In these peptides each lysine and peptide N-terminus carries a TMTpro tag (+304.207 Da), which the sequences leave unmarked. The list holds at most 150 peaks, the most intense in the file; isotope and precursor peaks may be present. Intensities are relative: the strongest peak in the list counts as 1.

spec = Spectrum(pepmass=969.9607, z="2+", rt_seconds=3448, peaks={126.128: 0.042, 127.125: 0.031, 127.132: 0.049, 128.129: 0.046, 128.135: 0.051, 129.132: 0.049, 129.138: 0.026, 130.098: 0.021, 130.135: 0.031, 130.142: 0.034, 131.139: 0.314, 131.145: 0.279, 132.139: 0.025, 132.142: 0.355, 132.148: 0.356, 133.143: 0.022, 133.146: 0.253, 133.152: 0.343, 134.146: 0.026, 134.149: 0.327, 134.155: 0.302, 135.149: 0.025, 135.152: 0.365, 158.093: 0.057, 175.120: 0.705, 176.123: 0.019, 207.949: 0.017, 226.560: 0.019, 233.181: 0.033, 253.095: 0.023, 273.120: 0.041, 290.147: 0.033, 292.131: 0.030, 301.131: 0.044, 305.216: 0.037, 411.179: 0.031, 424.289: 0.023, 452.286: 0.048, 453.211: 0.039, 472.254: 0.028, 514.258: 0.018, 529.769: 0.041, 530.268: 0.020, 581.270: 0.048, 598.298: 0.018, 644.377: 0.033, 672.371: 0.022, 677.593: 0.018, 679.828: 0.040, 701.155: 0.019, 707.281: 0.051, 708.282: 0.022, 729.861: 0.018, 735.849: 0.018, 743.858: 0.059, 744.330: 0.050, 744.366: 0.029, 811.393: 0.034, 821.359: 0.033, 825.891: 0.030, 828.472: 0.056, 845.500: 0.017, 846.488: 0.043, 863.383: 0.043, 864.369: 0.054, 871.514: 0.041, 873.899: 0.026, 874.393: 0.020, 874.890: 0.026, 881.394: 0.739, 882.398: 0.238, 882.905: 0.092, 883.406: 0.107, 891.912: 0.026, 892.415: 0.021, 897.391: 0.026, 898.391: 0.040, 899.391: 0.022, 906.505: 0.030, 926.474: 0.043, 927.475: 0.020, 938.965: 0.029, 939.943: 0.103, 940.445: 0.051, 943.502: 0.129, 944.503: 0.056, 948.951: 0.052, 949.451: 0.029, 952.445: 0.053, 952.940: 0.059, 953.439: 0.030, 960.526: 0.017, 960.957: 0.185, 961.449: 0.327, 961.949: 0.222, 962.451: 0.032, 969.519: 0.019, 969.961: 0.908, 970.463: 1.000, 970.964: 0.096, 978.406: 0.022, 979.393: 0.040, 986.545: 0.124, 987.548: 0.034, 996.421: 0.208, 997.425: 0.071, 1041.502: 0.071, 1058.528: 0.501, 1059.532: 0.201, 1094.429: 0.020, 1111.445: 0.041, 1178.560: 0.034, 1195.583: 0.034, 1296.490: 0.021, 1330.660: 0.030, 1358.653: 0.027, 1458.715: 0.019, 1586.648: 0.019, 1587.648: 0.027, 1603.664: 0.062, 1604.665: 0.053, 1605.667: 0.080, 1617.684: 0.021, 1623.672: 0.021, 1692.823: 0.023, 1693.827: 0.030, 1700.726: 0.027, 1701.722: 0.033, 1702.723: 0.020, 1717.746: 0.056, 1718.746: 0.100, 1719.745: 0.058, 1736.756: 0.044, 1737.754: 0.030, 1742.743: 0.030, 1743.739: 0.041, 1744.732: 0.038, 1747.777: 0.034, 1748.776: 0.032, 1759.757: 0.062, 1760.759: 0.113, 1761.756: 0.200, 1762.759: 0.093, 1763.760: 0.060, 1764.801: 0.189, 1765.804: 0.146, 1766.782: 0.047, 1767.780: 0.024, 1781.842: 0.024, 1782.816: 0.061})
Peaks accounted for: y1 +R = 175.120; y2 +D = 290.147; y3 +Y = 453.211; y4 +Q = 581.270; y5 +Y = 744.330; y6 +H = 881.394; y7 +D = 996.421; y8 +D = 1111.445; b1 +F = 452.286; b3 +GY = 672.371; b4 +R = 828.472; b5 +D = 943.502; b6 +D = 1058.528; b6(2+) = 529.769; b7 +H = 1195.583; b7(2+) = 598.298; b8 +Y = 1358.653; b8(2+) = 679.828; b9(2+) +Q = 743.858; b11 +YD = 1764.801; y1-NH3 = 158.093; y2-NH3 = 273.120; y6-H2O = 863.383; y6-NH3 = 864.369; y7-H2O = 978.406; y7-NH3 = 979.393; y8-NH3 = 1094.429; b5-NH3 = 926.474; b6-NH3 = 1041.502; b7-NH3 = 1178.560; b11-NH3 = 1747.777; b11-H2O(2+) = 873.899; a1 = 424.289; a3 = 644.377; a8 = 1330.660; p-H2O(2+) = 960.957; p-NH3(2+) = 961.449; p(2+) = 969.961; internal DH = 253.095; internal YQ = 292.131; internal HY = 301.131; tag ion = 305.216; tag reporter = 126.128; tag reporter = 127.125; tag reporter = 127.132; tag reporter = 128.129; tag reporter = 128.135; tag reporter = 129.132; tag reporter = 129.138; tag reporter = 130.135; tag reporter = 130.142; tag reporter = 131.139; tag reporter = 131.145; tag reporter = 132.139; tag reporter = 132.142; tag reporter = 132.148; tag reporter = 133.143; tag reporter = 133.146; tag reporter = 133.152; tag reporter = 134.146; tag reporter = 134.149; tag reporter = 134.155; tag reporter = 135.149; tag reporter = 135.152; y1 iso1 = 176.123; b6(2+) iso1 = 530.268; b9(2+) iso1 = 744.366; b11-H2O(2+) iso1 = 874.393; b11-H2O(2+) iso2 = 874.890; y6 iso1 = 882.398; y6 iso2 = 883.406; b5-NH3 iso1 = 927.475; b5 iso1 = 944.503; p-NH3(2+) iso1 = 961.949; p-NH3(2+) iso2 = 962.451; p(2+) iso1 = 970.463; p(2+) iso2 = 970.964; y7 iso1 = 997.425; b6 iso1 = 1059.532; b11-NH3 iso1 = 1748.776; b11 iso1 = 1765.804
Candidates:
1) FGYRDDHYQYDR	99%
Formula: C81[13C]7H120N22[15N]2O26; Calculated mass: 1937.8981 Da; Matched intensity: 79%; Cleavages seen: 10 of 11; Taxon: Mus musculus; Neutral mass: 1937.907 Da

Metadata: The analysed material came from Mus musculus. Sample details: run type: fraction series; material: hippocampus; fraction: 40. Cleaved with trypsin. Acquired on Orbitrap Exploris 480 with HCD.